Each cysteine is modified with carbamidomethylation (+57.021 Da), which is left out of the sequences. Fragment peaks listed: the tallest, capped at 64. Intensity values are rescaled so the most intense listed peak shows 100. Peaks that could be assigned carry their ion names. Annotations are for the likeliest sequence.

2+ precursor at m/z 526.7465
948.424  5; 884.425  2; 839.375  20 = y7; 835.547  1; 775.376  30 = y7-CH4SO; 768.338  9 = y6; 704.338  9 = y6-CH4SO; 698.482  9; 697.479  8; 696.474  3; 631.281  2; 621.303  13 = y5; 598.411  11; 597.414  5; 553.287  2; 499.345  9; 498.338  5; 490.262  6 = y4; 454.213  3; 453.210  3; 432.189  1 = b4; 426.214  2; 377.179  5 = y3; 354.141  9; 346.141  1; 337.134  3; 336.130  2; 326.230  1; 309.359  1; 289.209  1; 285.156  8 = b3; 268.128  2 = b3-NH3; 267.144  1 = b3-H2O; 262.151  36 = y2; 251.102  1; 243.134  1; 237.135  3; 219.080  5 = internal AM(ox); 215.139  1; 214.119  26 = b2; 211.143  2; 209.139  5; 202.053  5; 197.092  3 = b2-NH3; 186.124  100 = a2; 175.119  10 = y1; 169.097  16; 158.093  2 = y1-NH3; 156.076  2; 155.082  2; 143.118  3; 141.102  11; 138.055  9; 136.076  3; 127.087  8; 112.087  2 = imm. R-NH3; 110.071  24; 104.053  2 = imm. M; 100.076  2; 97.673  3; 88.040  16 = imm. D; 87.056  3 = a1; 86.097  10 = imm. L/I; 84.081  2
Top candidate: NVAM(ox)MIDSR
Assignment confidence: 99%
Lower-ranked matches: -
Molecular formula: C41H73N13O15S2
Explained intensity: 63%
Source protein: Mitochondrial RNA binding complex 1 subunit (LtaPh_3327400, A0A640KWS6)
Protein positions: 590-598
Species: Leishmania tarentolae
Precursor neutral mass: 1051.478 Da
Order taken from the database: N1-V2
Probable second peptide in the scan: TDHVVPLLR, 2+, precursor 525.31. Ions: b3 at 354.141, b4 at 453.210, y4 at 498.338, y6 at 696.474

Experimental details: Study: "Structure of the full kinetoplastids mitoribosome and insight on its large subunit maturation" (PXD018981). Species listed for the study: Leishmania tarentolae and Trypanosoma cruzi cruzi. The digesting enzyme was trypsin. Mass spectrometer used: Q Exactive.